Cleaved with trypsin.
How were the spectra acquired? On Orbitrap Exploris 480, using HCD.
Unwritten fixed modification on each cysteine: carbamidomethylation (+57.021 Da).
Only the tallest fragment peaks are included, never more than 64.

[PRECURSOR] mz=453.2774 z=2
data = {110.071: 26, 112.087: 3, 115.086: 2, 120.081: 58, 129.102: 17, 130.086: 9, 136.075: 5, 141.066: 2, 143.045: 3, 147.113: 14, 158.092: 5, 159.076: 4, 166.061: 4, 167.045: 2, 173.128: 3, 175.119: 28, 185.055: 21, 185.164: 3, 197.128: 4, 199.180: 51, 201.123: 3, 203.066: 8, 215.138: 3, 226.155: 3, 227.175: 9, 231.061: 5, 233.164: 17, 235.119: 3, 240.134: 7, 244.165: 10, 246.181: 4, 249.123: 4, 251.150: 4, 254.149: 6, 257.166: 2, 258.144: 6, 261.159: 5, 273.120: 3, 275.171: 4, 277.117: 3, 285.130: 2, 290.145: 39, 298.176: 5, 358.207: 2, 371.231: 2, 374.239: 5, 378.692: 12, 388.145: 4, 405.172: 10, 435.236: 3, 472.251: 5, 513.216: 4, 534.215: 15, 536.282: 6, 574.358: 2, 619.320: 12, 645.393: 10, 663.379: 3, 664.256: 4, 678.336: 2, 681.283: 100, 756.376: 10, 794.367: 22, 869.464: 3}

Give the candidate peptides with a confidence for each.
FLATVVQK (very strong, 99%)

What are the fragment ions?
120.081 (imm. F); 233.164 (a2); 129.102 (y1-H2O); 147.113 (y1); 645.393 (y6); 130.086 (y1-NH3); 258.144 (y2-NH3); 261.159 (b2); 374.239 (y3); 275.171 (y2); 574.358 (y5); 371.231 (y7-NH3 2+)

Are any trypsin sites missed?
Missed cleavages: none.